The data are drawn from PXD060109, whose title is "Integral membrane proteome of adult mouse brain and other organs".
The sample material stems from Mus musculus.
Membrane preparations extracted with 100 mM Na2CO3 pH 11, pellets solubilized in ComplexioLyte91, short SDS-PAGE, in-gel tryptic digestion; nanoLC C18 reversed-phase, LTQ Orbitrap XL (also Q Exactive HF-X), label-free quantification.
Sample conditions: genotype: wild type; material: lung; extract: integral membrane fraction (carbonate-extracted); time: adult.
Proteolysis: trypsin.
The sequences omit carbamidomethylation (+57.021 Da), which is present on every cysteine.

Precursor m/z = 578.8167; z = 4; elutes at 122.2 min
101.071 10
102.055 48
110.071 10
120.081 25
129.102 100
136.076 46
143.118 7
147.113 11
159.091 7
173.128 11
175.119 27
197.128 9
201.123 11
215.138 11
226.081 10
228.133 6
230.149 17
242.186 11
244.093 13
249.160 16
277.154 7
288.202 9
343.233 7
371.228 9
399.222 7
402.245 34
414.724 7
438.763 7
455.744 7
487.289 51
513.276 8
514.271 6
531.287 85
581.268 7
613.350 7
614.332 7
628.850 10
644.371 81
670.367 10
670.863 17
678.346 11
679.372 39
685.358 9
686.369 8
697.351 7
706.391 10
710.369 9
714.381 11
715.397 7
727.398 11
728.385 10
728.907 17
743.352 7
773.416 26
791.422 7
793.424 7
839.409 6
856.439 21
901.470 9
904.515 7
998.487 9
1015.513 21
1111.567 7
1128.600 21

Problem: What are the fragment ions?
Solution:
531.287 y4
644.371 y5
102.055 imm. E
679.372 y11++
402.245 y3
175.119 y1
773.416 y6
856.439 b7
1128.600 y9
1015.513 y8
230.149 internal TK
728.907 y12++
670.863 y11-NH3++
244.093 internal EN
201.123 internal VT
173.128 internal VT-CO
727.398 b6
242.186 b2
706.391 b12++
101.071 imm. Q
226.081 internal EN-H2O
628.850 y10++
670.367 y11-H2O++
371.228 b3
288.202 y2
710.369 b6-NH3
901.470 y7
998.487 y8-NH3
513.276 y4-H2O
613.350 b5
343.233 a3
1111.567 y9-NH3
793.424 y13++
839.409 b7-NH3
228.133 internal LN

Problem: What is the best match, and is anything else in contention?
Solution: IKELENEVTKLNQELENLR
Match probability: 99%